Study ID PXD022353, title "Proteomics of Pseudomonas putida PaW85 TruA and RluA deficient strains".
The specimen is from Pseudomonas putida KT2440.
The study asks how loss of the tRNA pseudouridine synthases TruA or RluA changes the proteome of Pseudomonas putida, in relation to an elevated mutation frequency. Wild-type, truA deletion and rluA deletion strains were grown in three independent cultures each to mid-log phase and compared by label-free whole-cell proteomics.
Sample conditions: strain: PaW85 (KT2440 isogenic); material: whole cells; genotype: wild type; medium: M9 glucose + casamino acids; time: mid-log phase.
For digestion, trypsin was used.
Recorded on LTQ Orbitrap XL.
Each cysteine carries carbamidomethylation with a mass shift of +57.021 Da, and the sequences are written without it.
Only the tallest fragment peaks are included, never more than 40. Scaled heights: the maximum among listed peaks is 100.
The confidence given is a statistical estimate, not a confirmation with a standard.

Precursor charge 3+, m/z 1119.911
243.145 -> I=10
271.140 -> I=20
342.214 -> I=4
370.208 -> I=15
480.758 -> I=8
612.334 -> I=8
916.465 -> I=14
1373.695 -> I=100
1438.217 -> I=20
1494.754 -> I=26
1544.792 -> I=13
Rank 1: GGGVVLEPIMKVEVVTPEDYLGDVMGDLNRR - low
Precursor neutral mass: 3356.711 Da
Annotated peaks:
243.145 -> I=10 "a4"
271.140 -> I=20 "b4"
342.214 -> I=4 "a5"
370.208 -> I=15 "b5"
480.758 -> I=8 "y8++"
612.334 -> I=8 "b7"
916.465 -> I=14 "unknown"
1373.695 -> I=100 "y24++"
1438.217 -> I=20 "y25++"
1494.754 -> I=26 "y26++"
1544.792 -> I=13 "unknown"